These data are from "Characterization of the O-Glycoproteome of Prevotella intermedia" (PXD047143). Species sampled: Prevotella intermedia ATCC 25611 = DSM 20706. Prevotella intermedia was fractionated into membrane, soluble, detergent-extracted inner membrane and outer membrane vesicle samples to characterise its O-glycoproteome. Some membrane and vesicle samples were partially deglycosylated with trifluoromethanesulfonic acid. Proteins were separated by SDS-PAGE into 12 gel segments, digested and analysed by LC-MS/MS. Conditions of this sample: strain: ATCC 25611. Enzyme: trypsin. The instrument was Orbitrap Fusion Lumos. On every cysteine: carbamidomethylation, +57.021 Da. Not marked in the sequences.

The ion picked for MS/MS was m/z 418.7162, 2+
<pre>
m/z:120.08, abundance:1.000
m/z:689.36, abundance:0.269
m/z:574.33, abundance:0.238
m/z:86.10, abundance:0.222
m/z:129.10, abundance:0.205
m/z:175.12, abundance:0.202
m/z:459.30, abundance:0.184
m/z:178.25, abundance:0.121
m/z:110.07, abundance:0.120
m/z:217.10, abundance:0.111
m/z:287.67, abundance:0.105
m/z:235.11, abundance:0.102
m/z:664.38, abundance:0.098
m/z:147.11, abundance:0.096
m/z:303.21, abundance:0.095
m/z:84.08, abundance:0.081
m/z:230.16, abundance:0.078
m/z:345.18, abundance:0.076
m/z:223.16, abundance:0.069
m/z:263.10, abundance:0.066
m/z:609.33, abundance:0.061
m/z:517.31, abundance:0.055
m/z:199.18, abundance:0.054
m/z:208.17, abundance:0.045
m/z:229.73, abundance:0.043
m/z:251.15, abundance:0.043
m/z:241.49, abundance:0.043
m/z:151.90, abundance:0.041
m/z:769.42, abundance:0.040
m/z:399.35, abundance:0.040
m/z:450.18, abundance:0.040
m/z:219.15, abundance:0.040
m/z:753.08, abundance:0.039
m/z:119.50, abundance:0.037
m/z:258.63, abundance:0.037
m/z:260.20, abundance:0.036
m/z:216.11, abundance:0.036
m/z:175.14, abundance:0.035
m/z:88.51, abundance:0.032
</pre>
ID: FDDGVKR [98%]
Modified residues: none
Elemental formula: C36H57N11O12
Monoisotopic mass: 835.4188 Da
Precursor error: -1.2 ppm
Order taken from the database: G4-V5
Explained peaks:
84.08	immonium K-NH3
120.08	immonium F
175.12	y1
230.16	y4++
235.11	a2
263.10	b2
287.67	y5++
303.21	y2
345.18	y6++
459.30	y4
574.33	y5
689.36	y6